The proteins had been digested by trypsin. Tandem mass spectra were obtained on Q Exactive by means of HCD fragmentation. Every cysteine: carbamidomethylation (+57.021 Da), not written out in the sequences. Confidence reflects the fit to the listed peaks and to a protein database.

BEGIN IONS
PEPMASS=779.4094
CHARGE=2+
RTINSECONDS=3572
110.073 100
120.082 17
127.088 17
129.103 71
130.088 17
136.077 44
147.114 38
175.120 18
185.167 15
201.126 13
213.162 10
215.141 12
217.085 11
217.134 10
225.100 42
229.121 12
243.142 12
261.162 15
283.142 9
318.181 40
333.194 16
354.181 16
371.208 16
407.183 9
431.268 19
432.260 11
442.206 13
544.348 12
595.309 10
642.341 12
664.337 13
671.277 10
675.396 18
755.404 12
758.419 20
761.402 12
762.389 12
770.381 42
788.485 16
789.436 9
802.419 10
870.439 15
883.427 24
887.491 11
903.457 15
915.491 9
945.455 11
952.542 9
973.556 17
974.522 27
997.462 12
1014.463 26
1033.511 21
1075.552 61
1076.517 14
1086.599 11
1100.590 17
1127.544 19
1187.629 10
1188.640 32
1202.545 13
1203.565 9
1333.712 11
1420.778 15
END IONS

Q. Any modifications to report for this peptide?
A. No, nothing to report.

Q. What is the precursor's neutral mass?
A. 1556.804 Da, where the mass equals 2 times (m/z − 1.00728).

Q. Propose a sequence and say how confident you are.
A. HSNSNMVIMLIGNK
Chance of being right: 99%

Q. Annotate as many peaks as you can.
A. y1 = 147.114, y2 = 261.162, y3 = 318.181, y4 = 431.268, y5 = 544.348, y6 = 675.396, y7 = 788.485, y12 = 1333.712, b2 = 225.100, b8 = 883.427, b8++ = 442.206, b9 = 1014.463, b10 = 1127.544, y1-H2O = 129.103, y1-NH3 = 130.088, imm H = 110.073

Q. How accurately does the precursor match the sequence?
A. Error in ppm: +15.4 (calculated m/z 779.3974).

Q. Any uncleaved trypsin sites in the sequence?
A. Count: 0.

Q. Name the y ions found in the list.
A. y1, y2, y3, y4, y5, y6, y7 and y12.

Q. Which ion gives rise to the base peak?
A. The ion at m/z 110.073 is imm H, corresponding to the immonium ion of histidine.